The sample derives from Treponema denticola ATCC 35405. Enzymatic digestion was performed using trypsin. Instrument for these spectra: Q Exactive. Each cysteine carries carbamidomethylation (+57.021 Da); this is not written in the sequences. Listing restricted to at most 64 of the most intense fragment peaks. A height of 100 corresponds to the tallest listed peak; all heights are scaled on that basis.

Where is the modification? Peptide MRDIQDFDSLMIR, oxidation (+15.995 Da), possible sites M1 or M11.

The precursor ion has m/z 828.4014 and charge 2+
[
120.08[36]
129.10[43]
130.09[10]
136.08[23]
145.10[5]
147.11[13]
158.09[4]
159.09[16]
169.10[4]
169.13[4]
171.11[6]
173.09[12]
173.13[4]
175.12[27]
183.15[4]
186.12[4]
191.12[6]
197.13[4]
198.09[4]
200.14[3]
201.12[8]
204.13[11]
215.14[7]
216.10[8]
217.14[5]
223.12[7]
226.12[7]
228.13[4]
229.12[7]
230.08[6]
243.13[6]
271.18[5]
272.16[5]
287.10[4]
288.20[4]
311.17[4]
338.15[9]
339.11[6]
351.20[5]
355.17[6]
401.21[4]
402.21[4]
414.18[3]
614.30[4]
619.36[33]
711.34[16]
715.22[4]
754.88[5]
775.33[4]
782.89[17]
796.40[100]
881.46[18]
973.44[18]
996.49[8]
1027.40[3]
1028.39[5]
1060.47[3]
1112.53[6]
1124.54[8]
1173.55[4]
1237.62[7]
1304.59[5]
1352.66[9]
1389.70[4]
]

Site: M1. Peptide: M[Oxidation]RDIQDFDSLMIR. Judged by y5 at 619.36, y7 at 881.46 and y11 at 1352.66, the fit is to M1 and not to M11.

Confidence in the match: near certain, 99%
Annotation: 796.40 precursor-CH4SO^2, 120.08 immonium F, 619.36 y5, 175.12 y1, 881.46 y7, 973.44 b8-CH4SO, 711.34 b6-CH4SO, 1352.66 y11, 996.49 y8, 1124.54 y9, 1237.62 y10, 355.17 b3-CH4SO, 271.18 y2-NH3, 754.88 y12^2, 1304.59 b11-CH4SO, 1173.55 b10-CH4SO, 288.20 y2, 158.09 y1-NH3, 775.33 b6, 1060.47 b9-CH4SO